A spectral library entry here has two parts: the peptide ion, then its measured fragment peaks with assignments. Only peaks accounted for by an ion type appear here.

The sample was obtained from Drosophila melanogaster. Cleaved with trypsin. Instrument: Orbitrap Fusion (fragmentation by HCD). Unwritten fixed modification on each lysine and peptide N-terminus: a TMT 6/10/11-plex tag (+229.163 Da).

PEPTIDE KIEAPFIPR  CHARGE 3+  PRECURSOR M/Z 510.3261
158.09 99 y1-NH3
175.12 321 y1
217.13 96 int(PF-CO)
230.17 480 whole tag
245.13 152 int(PF)
255.15 580 y2-NH3
272.17 359 y2
294.22 276 b1 2+
315.19 55 y5 2+
316.17 61 int(APF)
350.76 130 b2 2+
358.21 48 int(PFI)
385.26 78 y3
415.28 828 b3 2+
450.80 883 b4 2+
499.33 499 b5 2+
532.32 126 y4
572.86 999 b6 2+
587.43 83 b1
629.38 447 y5
629.40 145 b7 2+
700.41 505 y6
829.46 238 y7
829.55 106 b3
900.59 120 b4
942.54 256 y8
1116.72 46 a6
1144.72 68 b6
Posterior probability: 0.99

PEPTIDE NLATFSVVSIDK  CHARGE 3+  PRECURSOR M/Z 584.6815
120.08 370 imm. F
159.11 69 int(SV-CO)
173.13 149 int(SI-CO)
187.11 88 int(SV)
201.12 46 int(SI)
230.17 426 whole tag
344.21 127 b1
376.28 938 y1
429.30 66 a2
457.30 275 b2
491.30 999 y2
500.34 35 a3
528.33 690 b3
601.39 39 a4
604.39 456 y3
611.37 289 b4-H2O
629.38 723 b4
673.41 49 y4-H2O
691.42 986 y4
748.46 75 a5
758.44 103 b5-H2O
772.48 30 y5-H2O
776.45 328 b5
790.49 320 y5
835.49 66 a6
845.47 910 b6-H2O
863.48 723 b6
934.55 50 a7
944.54 200 b7-H2O
962.55 148 b7
1130.64 81 b9-H2O
Posterior probability: 0.99

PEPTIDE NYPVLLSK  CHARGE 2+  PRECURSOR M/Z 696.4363
169.13 44 int(PV-CO)
197.13 82 int(PV)
230.17 999 whole tag
310.21 109 int(PVL)
316.22 190 a1
344.21 942 b1
376.28 516 y1
463.31 465 y2
479.28 579 a2
507.28 727 b2
576.39 382 y3
604.33 89 b3
675.40 108 a4
685.38 305 b4-H2O
687.92 152 precursor-NH3 2+
689.48 352 y4
703.40 296 b4
788.49 65 a5
788.54 108 y5
816.48 284 b5
885.60 836 y6
929.57 157 b6
1016.60 45 b7
1048.66 157 y7
Posterior probability: 0.99

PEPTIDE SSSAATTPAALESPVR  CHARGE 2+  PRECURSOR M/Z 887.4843
169.10 88 int(PA)
169.13 123 int(PV-CO)
175.12 454 y1
197.13 98 int(PV)
230.17 999 whole tag
240.13 180 int(PAA)
289.21 220 a1
317.20 382 b1
354.21 463 y3-NH3
371.24 209 y3
376.24 143 a2
404.23 271 b2
441.24 194 y4-NH3
458.27 998 y4
463.27 177 a3
482.26 125 int(PAALE)
491.27 454 b3
534.31 229 a4
562.30 549 b4
587.31 82 y5
605.34 103 a5
633.34 551 b5
700.40 91 y6
706.39 77 a6
716.38 136 b6-H2O
734.39 508 b6
771.44 90 y7
807.44 114 a7
817.42 320 b7-H2O
835.44 705 b7
878.48 204 precursor-H2O 2+
922.50 82 y9-NH3
939.53 711 y9
1003.52 148 b9
1040.57 252 y10
1074.56 237 b10
1141.62 353 y11
1187.65 101 b11
1212.66 308 y12
1283.69 200 y13
1316.69 124 b12
1370.73 185 y14
1403.72 77 b13
1457.76 210 y15
1458.76 215 y15 iso1
Posterior probability: 0.99